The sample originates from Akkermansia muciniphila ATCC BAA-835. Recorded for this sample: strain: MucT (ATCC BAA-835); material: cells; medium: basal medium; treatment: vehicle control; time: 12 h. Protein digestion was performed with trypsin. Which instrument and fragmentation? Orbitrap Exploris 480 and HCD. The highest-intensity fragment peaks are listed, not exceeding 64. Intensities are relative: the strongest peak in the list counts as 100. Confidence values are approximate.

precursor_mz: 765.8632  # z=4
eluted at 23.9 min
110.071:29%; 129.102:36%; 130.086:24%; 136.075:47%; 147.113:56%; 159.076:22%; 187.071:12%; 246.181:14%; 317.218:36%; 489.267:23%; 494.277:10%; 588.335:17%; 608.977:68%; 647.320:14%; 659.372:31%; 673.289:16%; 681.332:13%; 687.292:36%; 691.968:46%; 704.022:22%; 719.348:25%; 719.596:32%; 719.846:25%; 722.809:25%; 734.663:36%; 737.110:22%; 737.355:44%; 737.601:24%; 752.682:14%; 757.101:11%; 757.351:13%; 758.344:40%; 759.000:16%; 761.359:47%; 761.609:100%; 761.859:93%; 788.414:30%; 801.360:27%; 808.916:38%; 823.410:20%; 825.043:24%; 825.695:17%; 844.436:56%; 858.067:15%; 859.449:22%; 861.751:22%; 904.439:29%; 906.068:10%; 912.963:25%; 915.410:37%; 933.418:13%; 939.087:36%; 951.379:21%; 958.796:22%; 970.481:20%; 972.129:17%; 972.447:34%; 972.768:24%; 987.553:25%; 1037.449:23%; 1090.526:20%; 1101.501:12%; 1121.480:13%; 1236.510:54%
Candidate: DAYQDSRDAVDHAADRTADKAEAVGDAVK (near certain)
Calculated mass: 3059.4180 Da
Precursor error: +1.8 ppm
Matched intensity: 88%
Backbone bonds with an ion: 19 of 28
Protein match: Late embryogenesis abundant protein (Amuc_0882, B2UQI0)
Position in protein: 79-107
Protein's organism: Akkermansia muciniphila
Ion assignments:
mz,ion
147.11,y1
246.18,y2
317.22,y3
489.27,y5
588.34,y6
659.37,y7
788.41,y8
859.45,y9
987.55,y10
494.28,y10++
808.92,y16++
844.44,y17++
912.96,y18++
608.98,y18+++
970.48,y19++
647.32,y19+++
704.02,y21+++
823.41,y24+++
861.75,y25+++
904.44,y26+++
958.80,y27+++
719.35,y27++++
737.11,y28++++
187.07,b2
951.38,b8
1121.48,b10
1236.51,b11
687.29,b12++
722.81,b13++
1037.45,b19++
691.97,b19+++
1101.50,b20++
734.66,b20+++
758.34,b21+++
801.36,b22+++
825.04,b23+++
858.07,b24+++
915.41,b26+++
939.09,b27+++
129.10,y1-H2O
130.09,y1-NH3
159.08,a2
761.36,prec-H2O++++
761.61,prec-NH3++++
110.07,imm(H)
136.08,imm(Y)
719.60,y27++++ isotope
719.85,y27++++ 2nd isotope
737.36,y28++++ isotope
737.60,y28++++ 2nd isotope
761.86,prec-NH3++++ isotope